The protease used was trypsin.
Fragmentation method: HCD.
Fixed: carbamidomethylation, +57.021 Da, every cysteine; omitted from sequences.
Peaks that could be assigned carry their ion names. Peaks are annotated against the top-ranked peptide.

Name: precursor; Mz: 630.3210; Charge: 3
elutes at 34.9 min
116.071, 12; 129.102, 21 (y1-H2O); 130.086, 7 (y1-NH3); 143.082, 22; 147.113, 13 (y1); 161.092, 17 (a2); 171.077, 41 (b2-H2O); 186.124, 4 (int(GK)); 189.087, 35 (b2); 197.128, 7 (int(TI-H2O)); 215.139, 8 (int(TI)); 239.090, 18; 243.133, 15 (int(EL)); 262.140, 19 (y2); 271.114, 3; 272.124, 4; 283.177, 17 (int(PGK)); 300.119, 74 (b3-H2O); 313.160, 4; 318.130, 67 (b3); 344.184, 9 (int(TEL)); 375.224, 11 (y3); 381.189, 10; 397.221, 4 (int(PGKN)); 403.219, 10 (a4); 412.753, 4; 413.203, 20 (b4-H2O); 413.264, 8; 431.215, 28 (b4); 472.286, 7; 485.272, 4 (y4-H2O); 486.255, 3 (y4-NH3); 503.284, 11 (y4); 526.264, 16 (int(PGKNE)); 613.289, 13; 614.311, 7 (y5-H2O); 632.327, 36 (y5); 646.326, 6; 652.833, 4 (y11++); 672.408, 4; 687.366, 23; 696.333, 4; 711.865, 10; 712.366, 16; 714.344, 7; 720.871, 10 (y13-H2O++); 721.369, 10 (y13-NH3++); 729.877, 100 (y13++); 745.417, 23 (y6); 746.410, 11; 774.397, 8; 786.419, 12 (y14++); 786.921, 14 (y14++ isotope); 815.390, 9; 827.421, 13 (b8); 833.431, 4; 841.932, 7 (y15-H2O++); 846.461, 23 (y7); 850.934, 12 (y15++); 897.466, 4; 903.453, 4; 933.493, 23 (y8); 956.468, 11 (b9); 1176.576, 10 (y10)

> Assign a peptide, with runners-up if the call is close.
STELPGKNESTIEQIDK
Probability correct: 99%

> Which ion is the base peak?
Ion y13++ is the peak at m/z 729.877: the last 13 residues (PGKNESTIEQIDK), charge 2+.

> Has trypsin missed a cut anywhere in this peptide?
The missed-cleavage count is 1, with no cut after K7.

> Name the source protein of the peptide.
Tyrosine-protein phosphatase non-receptor type 12 (PTPN12, Q05209), residues 412 to 428.

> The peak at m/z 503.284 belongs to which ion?
The ion y4 gives the peak at m/z 503.284; it corresponds to the last 4 residues (QIDK), charge 1+.